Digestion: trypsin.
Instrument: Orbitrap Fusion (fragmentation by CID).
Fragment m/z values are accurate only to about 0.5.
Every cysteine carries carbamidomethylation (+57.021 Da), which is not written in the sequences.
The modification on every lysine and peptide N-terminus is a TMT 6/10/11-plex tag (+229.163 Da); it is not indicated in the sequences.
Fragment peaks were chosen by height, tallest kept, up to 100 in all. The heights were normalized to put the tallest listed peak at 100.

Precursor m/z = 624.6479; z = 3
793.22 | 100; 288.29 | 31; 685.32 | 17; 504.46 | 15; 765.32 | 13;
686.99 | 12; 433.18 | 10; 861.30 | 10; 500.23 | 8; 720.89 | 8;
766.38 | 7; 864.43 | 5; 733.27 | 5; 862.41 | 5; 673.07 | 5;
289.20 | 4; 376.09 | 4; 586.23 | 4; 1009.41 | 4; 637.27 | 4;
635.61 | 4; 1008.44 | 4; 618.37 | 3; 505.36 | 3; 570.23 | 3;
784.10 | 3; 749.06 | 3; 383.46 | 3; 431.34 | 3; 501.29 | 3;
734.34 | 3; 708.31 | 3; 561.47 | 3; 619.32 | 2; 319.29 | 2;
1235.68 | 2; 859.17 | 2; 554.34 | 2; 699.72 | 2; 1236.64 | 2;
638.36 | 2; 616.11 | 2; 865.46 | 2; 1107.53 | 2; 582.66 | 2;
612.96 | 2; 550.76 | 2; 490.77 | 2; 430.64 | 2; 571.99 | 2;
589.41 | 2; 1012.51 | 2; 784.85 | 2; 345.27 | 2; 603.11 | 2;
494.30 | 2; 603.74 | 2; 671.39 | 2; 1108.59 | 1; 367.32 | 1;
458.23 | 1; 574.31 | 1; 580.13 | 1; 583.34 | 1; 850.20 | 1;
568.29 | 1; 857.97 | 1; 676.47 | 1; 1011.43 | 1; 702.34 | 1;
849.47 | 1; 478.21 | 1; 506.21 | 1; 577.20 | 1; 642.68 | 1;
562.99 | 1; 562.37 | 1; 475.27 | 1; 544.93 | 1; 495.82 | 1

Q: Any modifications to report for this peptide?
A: Nope.

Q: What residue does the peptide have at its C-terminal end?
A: It is arginine (R).

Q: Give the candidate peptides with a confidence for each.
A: {"DLCDQFVGAHPDLR": "99%"}

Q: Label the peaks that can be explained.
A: 288.29 y2 | 319.29 y5++ | 433.18 y8++ | 500.23 y4 | 501.29 y4 M+1 | 554.34 b7++ | 570.23 y10++ | 637.27 y5 | 686.99 b10++ | 708.31 y6 | 733.27 b4 | 734.34 b4 M+1 | 765.32 y7 | 766.38 y7 M+1 | 793.22 b12++ | 861.30 b5 | 862.41 b5 M+1 | 864.43 y8 | 865.46 y8 M+1 | 1008.44 b6 | 1235.68 b9 | 1236.64 b9 M+1